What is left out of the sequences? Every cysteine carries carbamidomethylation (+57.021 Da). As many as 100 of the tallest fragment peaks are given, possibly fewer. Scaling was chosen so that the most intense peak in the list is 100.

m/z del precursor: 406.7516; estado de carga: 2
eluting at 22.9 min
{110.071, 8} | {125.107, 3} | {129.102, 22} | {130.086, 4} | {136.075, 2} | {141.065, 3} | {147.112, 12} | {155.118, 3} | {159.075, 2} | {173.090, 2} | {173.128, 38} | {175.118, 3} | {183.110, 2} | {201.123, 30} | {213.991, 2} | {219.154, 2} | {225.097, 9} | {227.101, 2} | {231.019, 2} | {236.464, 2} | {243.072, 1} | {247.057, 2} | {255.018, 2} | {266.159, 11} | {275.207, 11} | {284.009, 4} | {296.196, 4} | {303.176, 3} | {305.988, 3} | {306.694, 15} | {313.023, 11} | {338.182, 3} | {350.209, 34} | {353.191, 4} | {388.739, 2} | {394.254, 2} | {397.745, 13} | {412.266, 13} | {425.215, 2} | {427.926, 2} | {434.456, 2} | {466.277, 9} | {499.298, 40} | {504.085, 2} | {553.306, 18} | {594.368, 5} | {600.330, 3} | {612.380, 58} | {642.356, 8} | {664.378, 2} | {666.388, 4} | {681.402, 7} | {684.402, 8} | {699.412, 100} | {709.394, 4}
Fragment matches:
147.112  y1 +K
275.207  y2 +K
412.266  y3 +H
499.298  y4 +S
612.380  y5 +L
306.694  y5++
699.412  y6 +S
350.209  y6++
201.123  b2 +LS
666.388  b6
129.102  y1-H2O
130.086  y1-NH3
394.254  y3-H2O
594.368  y5-H2O
681.402  y6-H2O
183.110  b2-H2O
296.196  b3-H2O
173.128  a2
397.745  parent-H2O++
225.097  internal-SH
266.159  internal-HK
338.182  internal-LSH
353.191  internal-SHK
425.215  internal-SLSH
466.277  internal-LSHK
110.071  immonium H
Best candidate: LSLSHKK
Assignment confidence: near certain
Modified residues: none | Chemical formula: C36H65N11O10 | Monoisotopic mass: 811.4916 Da | Backbone bonds with an ion: 6 of 6 | Observed mass: 811.489 Da

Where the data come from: Sample organism: Homo sapiens. Spectra were acquired by HCD fragmentation.